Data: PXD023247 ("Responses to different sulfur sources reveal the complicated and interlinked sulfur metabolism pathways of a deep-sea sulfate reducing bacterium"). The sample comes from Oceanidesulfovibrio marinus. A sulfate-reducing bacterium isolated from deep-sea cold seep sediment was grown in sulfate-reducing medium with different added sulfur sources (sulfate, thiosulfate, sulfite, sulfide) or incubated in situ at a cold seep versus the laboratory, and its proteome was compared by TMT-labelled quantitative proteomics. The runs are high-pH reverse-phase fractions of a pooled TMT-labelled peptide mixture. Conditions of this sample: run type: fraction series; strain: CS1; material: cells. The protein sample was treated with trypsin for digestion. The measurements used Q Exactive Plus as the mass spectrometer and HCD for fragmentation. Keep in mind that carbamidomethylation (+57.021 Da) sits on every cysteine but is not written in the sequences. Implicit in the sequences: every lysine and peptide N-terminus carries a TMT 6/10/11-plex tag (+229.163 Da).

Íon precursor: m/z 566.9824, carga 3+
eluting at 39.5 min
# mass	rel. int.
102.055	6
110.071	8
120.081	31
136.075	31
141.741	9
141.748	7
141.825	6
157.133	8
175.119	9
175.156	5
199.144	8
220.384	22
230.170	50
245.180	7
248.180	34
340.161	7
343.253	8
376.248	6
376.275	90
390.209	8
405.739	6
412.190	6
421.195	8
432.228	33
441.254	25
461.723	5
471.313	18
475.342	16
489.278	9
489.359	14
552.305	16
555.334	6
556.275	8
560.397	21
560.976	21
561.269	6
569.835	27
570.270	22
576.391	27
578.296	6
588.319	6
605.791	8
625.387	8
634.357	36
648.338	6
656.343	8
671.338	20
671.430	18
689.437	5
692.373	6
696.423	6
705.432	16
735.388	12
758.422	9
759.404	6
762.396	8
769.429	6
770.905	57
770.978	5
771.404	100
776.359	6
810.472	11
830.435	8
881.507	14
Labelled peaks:
376.275,y(1)
489.359,y(2)
245.180,y(2)^2+
560.397,y(3)
569.835,y(8)^2+
634.357,y(9)^2+
432.228,b(2)
561.269,b(3)
776.359,b(5)
560.976,parent-H2O^3+
102.055,immonium E
230.170,whole tag
Call: SDENTIVEALK plus a sodium ion in place of a proton (+21.982 Da), site not determined [90%]
Protein match: CBS domain-containing protein (DQK91_10005, A0A6P1ZHV5); Neutral mass: 1697.925 Da